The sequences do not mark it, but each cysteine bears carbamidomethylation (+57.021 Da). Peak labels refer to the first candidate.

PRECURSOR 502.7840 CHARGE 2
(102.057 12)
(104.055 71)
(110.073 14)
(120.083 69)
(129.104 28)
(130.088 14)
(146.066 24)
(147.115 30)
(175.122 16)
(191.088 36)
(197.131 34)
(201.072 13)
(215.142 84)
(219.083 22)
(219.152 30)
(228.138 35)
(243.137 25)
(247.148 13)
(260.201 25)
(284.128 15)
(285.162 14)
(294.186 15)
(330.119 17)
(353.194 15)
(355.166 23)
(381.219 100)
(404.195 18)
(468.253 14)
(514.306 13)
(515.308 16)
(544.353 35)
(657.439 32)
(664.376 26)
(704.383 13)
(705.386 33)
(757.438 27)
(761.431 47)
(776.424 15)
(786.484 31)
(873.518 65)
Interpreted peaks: {"y1": 147.115, "y2": 260.201, "y5": 544.353, "y6": 657.439, "y7": 786.484, "y8": 873.518, "b2": 219.083, "y1-H2O": 129.104, "y1-NH3": 130.088, "b2-H2O": 201.072, "b3-H2O": 330.119, "a2": 191.088, "internal LGN": 285.162, "Imm-E": 102.057, "Imm-M": 104.055}
Proposed sequence: MSELGNLLK
Conf.: 0.99
Next best: none close
Modified residues: none
Chemical formula: C43H77N11O14S
Error: +16.1 ppm
Bond coverage: 6 of 8
Measured neutral mass: 1003.553 Da
Order not fixed by the main ion series: G5-L7

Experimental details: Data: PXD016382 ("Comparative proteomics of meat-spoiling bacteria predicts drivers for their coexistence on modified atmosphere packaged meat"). Experimental condition: material: bacterial cells; medium: meat simulation medium; time: exponential growth phase. The proteins were cleaved with trypsin. The spectra come from Q Exactive HF-X, and fragmentation was by HCD.